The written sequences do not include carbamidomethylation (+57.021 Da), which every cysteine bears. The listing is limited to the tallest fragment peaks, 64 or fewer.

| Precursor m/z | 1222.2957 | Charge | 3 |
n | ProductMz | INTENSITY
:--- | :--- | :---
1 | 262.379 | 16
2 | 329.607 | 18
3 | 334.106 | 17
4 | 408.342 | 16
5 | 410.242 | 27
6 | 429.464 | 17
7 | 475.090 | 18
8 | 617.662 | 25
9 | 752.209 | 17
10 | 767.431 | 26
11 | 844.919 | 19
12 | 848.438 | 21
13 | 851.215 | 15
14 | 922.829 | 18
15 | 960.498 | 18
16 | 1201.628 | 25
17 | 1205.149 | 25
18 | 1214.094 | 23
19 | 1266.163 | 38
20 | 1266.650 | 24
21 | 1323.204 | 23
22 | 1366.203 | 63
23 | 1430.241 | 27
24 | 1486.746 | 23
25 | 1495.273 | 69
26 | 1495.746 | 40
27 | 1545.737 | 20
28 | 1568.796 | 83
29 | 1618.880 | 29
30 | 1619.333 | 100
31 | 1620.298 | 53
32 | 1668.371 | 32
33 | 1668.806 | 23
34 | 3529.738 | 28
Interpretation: GIGTVTFEQSIEAVQAISMFNGQLLFDRPMHVK with an M+1 precursor
Certainty: 35%
Not ruled out: GIGTVTFEQ(deam)SIEAVQAISMFNGQLLFDRPMHVK 20%
Deamidation and a 13C precursor both add about 1 Da.
Fragment annotation (first sequence): 410.24 -> b5-H2O | 767.43 -> y6 | 960.50 -> y16²⁺ | 1201.63 -> y21²⁺ | 1266.16 -> y22²⁺ | 1366.20 -> y24²⁺ | 1430.24 -> y25²⁺ | 1668.37 -> y29²⁺

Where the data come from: organism=Homo sapiens. The sample: material: lung tissue; clinical group: lung adenocarcinoma tumor; method: nanoLC-MS/MS, Q Exactive Plus, data-dependent, label-free. The protease used was trypsin. Fragmentation: HCD.